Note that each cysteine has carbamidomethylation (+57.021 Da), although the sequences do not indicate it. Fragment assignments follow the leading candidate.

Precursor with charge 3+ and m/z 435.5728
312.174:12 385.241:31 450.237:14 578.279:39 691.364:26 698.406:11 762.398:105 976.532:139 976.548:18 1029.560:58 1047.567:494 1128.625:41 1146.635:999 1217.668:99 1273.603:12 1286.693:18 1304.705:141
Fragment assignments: y(2) = 312.174; y(4) = 578.279; y(5) = 691.364; y(6) = 762.398; y(7) = 976.532; y(8) = 1047.567; y(9) = 1146.635; y(10) = 1217.668; y(8)-H2O = 1029.560; y(9)-H2O = 1128.625; parent = 1304.705; VAK[hydroxyisobutyryl] internal = 385.241
Peptide candidates: {"SAVAK[hydroxyisobutyryl]ALEHHR": "strong"}
PTMs: hydroxyisobutyrylation on K5
Elemental formula: C56H93N19O17
Calculated mass: 1303.6997 Da
Source protein: MICOS complex subunit Mic60 (Immt, Q8CAQ8)
Protein positions: 446-456
Taxon: Mus musculus

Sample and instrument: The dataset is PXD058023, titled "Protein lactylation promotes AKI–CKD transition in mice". Taxonomy: Mus musculus. Conditions of this sample: material: kidney. Protein digestion was performed with trypsin. Spectrometer: timsTOF Pro. Fragment m/z values are singly charged equivalents where a charge could be assigned, and as recorded otherwise.